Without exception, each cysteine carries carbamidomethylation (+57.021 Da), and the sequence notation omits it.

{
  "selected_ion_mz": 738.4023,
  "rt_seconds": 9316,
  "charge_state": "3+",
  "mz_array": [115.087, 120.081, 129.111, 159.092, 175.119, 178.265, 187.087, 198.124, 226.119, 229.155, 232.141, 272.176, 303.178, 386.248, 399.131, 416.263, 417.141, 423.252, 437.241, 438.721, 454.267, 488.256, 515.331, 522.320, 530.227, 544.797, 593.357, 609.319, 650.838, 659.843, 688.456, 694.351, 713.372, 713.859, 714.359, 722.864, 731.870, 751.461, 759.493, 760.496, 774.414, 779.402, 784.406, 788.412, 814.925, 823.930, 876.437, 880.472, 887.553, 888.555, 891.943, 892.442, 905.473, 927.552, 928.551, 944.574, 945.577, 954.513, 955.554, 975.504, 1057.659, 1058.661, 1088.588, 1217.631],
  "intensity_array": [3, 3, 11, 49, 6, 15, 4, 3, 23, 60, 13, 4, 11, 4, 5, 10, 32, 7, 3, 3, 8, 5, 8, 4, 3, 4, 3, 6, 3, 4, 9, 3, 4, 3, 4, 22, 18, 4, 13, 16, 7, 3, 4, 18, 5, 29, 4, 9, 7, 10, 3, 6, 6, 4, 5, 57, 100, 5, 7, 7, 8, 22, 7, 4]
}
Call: EQRPDHIVIETSGLALPQPL
Estimated confidence: 0.99
Modified residues: none
Elemental formula: C98H161N27O31
Calculated monoisotopic mass: 2212.1852 Da
Intensity explained: 30%
Backbone bonds with an ion: 10 of 19
Observed mass: 2212.185 Da
Specificity: one end was not made by the enzyme
Order not shown by the fragments: E1-I7, S12-G13, P17-Q18, P19-L20
Peak labels:
229.155 → y2+
437.241 → y4-NH3+
438.721 → b7++
454.267 → y4+
488.256 → b8++
544.797 → b9++
609.319 → b10++
650.838 → b11-H2O++
659.843 → b11++
694.351 → b12-H2O++
722.864 → b13-H2O++
731.870 → b13++
779.402 → b14-H2O++
788.412 → b14++
814.925 → b15-H2O++
823.930 → b15++
876.437 → b7+
880.472 → b16++
975.504 → b8+
1088.588 → b9+
1217.631 → b10+

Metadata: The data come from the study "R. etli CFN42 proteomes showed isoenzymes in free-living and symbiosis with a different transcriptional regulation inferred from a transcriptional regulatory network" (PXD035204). The sample under study is from Rhizobium etli CFN 42. Conditions of this sample: strain: CFN42; material: free-living cells; setting: free-living culture; time: 6 h growth; medium: minimal medium with ammonium chloride and succinate. Proteins were digested with trypsin. The instrument was LTQ, and the fragmentation method was HCD.